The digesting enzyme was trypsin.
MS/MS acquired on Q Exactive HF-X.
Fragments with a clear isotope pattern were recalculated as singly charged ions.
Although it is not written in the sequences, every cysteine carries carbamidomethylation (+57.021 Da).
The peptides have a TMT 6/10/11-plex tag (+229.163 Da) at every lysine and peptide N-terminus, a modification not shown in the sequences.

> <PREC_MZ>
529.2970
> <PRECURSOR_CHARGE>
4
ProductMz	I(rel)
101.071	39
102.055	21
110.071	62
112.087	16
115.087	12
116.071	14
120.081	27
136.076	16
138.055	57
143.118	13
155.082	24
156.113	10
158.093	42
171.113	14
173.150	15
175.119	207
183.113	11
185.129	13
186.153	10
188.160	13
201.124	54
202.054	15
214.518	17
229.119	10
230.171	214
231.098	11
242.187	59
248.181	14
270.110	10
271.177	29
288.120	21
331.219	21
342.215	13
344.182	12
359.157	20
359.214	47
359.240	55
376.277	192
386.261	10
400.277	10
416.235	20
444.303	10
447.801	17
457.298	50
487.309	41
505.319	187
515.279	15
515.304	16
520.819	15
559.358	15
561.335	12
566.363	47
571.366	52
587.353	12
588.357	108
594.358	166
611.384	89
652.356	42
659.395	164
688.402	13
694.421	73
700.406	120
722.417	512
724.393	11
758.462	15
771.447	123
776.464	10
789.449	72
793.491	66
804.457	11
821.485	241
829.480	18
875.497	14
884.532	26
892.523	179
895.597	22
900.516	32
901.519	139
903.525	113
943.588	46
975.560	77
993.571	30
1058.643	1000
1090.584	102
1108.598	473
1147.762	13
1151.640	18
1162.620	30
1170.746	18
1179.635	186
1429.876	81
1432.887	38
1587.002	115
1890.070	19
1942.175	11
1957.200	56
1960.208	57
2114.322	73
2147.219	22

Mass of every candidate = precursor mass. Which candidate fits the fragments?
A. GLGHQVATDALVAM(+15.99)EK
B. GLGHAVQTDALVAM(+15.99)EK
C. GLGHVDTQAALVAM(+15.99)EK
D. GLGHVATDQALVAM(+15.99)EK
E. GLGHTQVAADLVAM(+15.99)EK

Answer: A
Matched b and y ion counts: 12 for A, 10 for B, 8 for C, 8 for D and 8 for E.

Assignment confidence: 0.99
Ion assignments:
376.277  y1
505.319  y2
652.356  y3
400.277  b2
457.298  b3
594.358  b4
722.417  b5
821.485  b6
892.523  b7
993.571  b8
1108.598  b9
1179.635  b10
487.309  y2-H2O
588.357  y3-CH4SO
659.395  y4-CH4SO
758.462  y5-CH4SO
804.457  b6-NH3
875.497  b7-NH3
975.560  b8-H2O
1090.584  b9-H2O
566.363  a4
694.421  a5
793.491  a6
1151.640  a10
270.110  internal ATD-H2O
288.120  internal ATD
359.157  internal ATDA
101.071  immonium Q
102.055  immonium E
110.071  immonium H
230.171  tag ion